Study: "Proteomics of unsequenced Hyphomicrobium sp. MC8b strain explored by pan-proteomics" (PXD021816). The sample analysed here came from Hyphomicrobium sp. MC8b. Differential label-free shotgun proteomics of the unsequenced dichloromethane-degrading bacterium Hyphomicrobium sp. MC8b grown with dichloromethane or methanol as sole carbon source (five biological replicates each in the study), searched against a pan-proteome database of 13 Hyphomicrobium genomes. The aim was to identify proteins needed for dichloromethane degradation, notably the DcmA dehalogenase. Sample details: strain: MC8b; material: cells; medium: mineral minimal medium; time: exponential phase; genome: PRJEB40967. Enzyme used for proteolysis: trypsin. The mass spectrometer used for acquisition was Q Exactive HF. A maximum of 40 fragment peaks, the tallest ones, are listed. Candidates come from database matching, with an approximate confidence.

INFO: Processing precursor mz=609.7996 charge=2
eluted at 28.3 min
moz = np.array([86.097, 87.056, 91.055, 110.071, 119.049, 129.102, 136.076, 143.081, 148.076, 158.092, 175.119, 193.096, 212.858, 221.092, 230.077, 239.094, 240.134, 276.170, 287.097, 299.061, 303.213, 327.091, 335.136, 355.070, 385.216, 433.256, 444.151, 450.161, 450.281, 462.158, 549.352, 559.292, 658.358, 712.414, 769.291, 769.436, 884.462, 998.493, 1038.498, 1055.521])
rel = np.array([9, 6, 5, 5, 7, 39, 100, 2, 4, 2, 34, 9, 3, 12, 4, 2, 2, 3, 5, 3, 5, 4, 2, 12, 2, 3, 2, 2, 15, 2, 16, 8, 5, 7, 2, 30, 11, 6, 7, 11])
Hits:
1) YGNDGYVFKR, 99%
Mods: none
Chemical formula: C56H79N15O16
Calculated mass: 1217.5829 Da
Precursor error: +1.4 ppm
Backbone bonds with an ion: 9 of 9
From protein: DNA gyrase subunit B (gyrB, A0A1I7MTM0)
Residues: 670-679
Annotated peaks:
imm. N: 87.06
imm. Y: 136.08
y1-NH3: 158.09
y1: 175.12
a2: 193.10
b2: 221.09
ND internal: 230.08
FK internal: 276.17
GND internal: 287.10
y2: 303.21
b3: 335.14
y6++: 385.22
y3-NH3: 433.26
b4: 450.16
y3: 450.28
y4: 549.35
y5: 712.41
y6: 769.44
y7: 884.46
y8: 998.49
y9-NH3: 1038.50
y9: 1055.52